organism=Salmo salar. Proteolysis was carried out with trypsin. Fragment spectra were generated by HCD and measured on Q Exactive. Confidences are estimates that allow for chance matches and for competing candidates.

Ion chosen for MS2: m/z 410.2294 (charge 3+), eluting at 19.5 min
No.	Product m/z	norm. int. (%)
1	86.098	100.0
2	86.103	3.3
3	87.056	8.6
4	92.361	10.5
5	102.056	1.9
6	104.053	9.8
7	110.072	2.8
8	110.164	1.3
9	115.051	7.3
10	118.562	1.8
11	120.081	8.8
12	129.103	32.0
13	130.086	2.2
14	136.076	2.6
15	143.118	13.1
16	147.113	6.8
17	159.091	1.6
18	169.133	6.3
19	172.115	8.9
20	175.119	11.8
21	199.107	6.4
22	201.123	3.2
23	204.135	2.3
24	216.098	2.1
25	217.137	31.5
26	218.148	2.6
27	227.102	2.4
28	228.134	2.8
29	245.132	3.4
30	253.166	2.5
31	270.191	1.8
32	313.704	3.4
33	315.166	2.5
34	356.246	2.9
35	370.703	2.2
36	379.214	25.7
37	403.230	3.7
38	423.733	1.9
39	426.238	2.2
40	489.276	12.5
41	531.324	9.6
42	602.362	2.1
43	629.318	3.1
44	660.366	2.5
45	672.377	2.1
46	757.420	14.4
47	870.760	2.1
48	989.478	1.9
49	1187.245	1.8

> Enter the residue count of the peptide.
12 amino acid residues.

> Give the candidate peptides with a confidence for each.
- GGIMLPEKAQGK [99%]

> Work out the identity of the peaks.
147.113	y1
204.135	y2
403.230	y4
531.324	y5
660.366	y6
757.420	y7
379.214	y7^2
115.051	b2
228.134	b3
129.103	y1-H2O
130.086	y1-NH3
315.166	y3-NH3
370.703	y7-NH3^2
87.056	a2
199.107	PE-CO internal
217.137	IM-CO internal
227.102	PE internal
245.132	IM internal
426.238	PEKA internal
86.098	imm. L/I
102.056	imm. E
104.053	imm. M